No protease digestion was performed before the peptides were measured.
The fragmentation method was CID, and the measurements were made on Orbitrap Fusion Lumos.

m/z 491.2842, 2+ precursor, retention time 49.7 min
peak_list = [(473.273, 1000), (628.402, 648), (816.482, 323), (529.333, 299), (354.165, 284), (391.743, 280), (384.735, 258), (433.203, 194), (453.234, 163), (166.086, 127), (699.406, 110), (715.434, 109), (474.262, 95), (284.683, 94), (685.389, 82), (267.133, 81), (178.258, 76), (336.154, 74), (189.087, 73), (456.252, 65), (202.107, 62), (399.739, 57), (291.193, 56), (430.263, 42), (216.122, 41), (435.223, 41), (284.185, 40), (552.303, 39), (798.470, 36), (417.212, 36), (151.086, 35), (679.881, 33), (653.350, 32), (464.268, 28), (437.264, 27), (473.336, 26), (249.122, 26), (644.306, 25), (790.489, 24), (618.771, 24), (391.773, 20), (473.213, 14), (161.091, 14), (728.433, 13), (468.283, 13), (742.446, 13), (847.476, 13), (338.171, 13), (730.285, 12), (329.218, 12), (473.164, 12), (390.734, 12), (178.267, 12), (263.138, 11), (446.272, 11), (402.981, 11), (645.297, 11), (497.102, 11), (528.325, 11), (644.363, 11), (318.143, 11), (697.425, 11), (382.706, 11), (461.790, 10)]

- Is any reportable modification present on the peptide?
  Modifications to report: none.

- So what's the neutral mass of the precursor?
  980.554 Da, found by subtracting 1.00728 from the m/z and multiplying the difference by 2.

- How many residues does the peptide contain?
  It has 9 residues.

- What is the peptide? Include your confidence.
  KSLTVVSTF [0.99]

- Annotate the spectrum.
  628.40 b6, 816.48 b8, 529.33 b5, 354.17 y3, 453.23 y4, 166.09 y1, 715.43 b7, 267.13 y2, 336.15 y3-H2O, 189.09 internal ST, 399.74 b8-H2O^2+, 430.26 b4, 435.22 y4-H2O, 552.30 y5, 798.47 b8-H2O, 653.35 y6, 249.12 y2-H2O, 161.09 internal ST-CO, 329.22 b3, 697.43 b7-H2O

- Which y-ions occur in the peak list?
  y1, y2, y3, y4, y5 and y6.